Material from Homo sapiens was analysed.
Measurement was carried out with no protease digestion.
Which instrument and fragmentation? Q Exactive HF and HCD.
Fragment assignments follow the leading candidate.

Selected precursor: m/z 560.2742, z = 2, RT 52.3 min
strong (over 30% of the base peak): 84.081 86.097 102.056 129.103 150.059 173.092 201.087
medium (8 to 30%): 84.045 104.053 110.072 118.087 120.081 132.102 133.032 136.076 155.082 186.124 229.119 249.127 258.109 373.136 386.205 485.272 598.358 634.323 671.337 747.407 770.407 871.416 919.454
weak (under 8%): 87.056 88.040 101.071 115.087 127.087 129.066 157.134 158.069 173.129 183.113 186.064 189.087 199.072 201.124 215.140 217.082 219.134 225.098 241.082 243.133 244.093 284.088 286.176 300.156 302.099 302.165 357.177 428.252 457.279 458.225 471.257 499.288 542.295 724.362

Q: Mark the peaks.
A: E-H2O immonium (84.045); K-NH3 immonium (84.081); L/I immonium (86.097); D immonium (88.040); E immonium (102.056); M immonium (104.053); y1 (150.059); a2 (173.092); internal-GK (186.124); b2 (201.087); internal-DI-CO (201.124); internal-DI (229.119); y2 (249.127); b3 (258.109); internal-EGD-H2O (284.088); internal-AEV (300.156); internal-EGD (302.099); b4 (373.136); internal-GKAE (386.205); internal-KAEV (428.252); y6 (634.323); b7 (671.337); b8-H2O (724.362); y7 (747.407); b9 (871.416); y9 (919.454)

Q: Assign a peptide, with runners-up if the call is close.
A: AEGDIGKAEVM
Certainty: almost certain
Also possible: n/a

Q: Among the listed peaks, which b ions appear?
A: b2, b3, b4, b7 and b9.

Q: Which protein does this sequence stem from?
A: Very large A-kinase anchor protein (CRYBG3, Q68DQ2), residues 1722 to 1732.

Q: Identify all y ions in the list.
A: y1, y2, y6, y7 and y9.

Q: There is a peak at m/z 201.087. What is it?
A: The annotation at m/z 201.087 is b2, which stands for the first 2 residues (AE), charge 1+.